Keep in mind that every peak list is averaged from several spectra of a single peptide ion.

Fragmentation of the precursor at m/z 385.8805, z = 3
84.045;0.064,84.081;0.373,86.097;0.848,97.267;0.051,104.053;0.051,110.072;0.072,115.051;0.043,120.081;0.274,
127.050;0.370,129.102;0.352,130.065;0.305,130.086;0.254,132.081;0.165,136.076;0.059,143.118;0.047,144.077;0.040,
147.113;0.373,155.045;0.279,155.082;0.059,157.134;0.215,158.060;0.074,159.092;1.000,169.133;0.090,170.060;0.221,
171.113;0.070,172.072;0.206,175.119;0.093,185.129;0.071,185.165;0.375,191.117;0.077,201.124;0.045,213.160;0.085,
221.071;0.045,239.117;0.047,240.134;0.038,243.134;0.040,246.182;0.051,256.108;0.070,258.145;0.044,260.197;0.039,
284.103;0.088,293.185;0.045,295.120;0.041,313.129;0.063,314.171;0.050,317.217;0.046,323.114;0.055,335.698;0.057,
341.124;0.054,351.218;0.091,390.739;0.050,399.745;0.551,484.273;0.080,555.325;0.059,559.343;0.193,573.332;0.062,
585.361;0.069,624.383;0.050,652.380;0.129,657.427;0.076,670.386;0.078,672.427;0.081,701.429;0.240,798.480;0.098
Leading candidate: GNWPGLRVEK (prob. 90%)
PTMs: none
Chemical formula: C52H82N16O14
Theoretical neutral mass: 1154.6196 Da
Cleavages seen: 4 of 9
Order taken from the database: G1-N2, G5-E9
Explained peaks:
| m/z | ion |
|---|---|
| 84.045 | imm. E-H2O |
| 84.081 | imm. K-NH3 |
| 86.097 | imm. L/I |
| 129.102 | y1-H2O |
| 130.086 | y1-NH3 |
| 143.118 | internal-GL-CO |
| 144.077 | a2 |
| 147.113 | y1 |
| 155.045 | b2-NH3 |
| 155.082 | internal-PG |
| 159.092 | imm. W |
| 171.113 | internal-GL |
| 172.072 | b2 |
| 258.145 | y2-H2O |
| 341.124 | b3-NH3 |
| 351.218 | y6++ |
| 390.739 | y7-H2O++ |
| 399.745 | y7++ |
| 484.273 | y8-NH3++ |
| 652.380 | internal-PGLRVE |
| 701.429 | y6 |
| 798.480 | y7 |

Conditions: Material from Escherichia coli was analysed. Fragmentation used: HCD.